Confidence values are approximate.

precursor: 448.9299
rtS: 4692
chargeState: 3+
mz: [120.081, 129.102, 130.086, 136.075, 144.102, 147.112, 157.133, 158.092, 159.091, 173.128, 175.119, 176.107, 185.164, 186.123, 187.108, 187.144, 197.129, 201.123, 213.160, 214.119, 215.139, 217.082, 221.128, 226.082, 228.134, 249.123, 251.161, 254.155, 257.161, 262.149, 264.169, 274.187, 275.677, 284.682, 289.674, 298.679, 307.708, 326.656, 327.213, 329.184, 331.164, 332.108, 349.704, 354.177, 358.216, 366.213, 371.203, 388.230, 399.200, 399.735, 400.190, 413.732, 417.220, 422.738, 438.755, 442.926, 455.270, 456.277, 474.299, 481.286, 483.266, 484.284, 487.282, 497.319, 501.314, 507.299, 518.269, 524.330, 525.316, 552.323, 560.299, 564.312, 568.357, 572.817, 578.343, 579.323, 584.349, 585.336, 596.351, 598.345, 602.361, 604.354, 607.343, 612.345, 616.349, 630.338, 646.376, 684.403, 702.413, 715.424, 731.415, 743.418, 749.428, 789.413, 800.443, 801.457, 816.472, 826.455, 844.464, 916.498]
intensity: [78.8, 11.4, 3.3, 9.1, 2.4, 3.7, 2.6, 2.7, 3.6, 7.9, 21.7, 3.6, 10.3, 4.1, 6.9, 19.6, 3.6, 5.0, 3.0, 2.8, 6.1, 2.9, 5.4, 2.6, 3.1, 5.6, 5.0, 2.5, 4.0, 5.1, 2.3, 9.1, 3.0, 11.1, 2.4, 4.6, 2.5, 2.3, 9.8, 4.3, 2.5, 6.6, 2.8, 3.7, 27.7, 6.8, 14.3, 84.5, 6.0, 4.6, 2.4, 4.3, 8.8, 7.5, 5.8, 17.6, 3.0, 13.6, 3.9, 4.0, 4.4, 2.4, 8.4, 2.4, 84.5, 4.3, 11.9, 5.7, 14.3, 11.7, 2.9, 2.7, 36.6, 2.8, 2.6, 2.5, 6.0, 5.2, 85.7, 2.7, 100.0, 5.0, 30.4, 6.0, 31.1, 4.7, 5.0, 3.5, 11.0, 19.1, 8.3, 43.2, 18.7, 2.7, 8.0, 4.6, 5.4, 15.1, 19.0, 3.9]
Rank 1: LGRPTAFTINVR (prob. 99%)
Mods: none; Calculated mass: 1343.7674 Da; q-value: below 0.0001; Protein: Formate--tetrahydrofolate ligase (fhs, A0AA41FHF6); Order taken from the database: G2-R3, P4-T5
Fragment annotation: y1 at 175.119 | y2 at 274.187 | y3 at 388.230 | y4 at 501.314 | y4(2+) at 251.161 | y5 at 602.361 | y6 at 749.428 | y11(2+) at 616.349 | b3 at 327.213 | b5 at 525.316 | b6 at 596.351 | b6(2+) at 298.679 | b7 at 743.418 | b8 at 844.464 | b8(2+) at 422.738 | y1-17 at 158.092 | y2-17 at 257.161 | y3-17 at 371.203 | y4-17 at 484.284 | y5-18 at 584.349 | y5-17 at 585.336 | y6-18 at 731.415 | y6-18(2+) at 366.213 | y11-18(2+) at 607.343 | b5-18 at 507.299 | b5-18(2+) at 254.155 | b6-18 at 578.343 | b6-17 at 579.323 | b6-18(2+) at 289.674 | b8-18 at 826.455 | b8-18(2+) at 413.732 | a5 at 497.319 | a6 at 568.357 | a7 at 715.424 | a8 at 816.472 | prec-18(3+) at 442.926 | internal-NV-28 at 186.123 | internal-TI-28 at 187.144 | internal-TI-18 at 197.129 | internal-NV at 214.119 | internal-TI at 215.139 | internal-FT-28 at 221.128 | internal-IN at 228.134 | internal-FT at 249.123 | internal-TIN at 329.184 | imm. F at 120.081

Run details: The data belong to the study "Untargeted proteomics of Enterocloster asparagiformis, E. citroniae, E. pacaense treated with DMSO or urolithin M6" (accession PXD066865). Experimental condition: material: cell lysate; treatment: vehicle (DMSO); time: 4 h. Proteins were proteolysed with trypsin. Spectra were acquired on Orbitrap Fusion.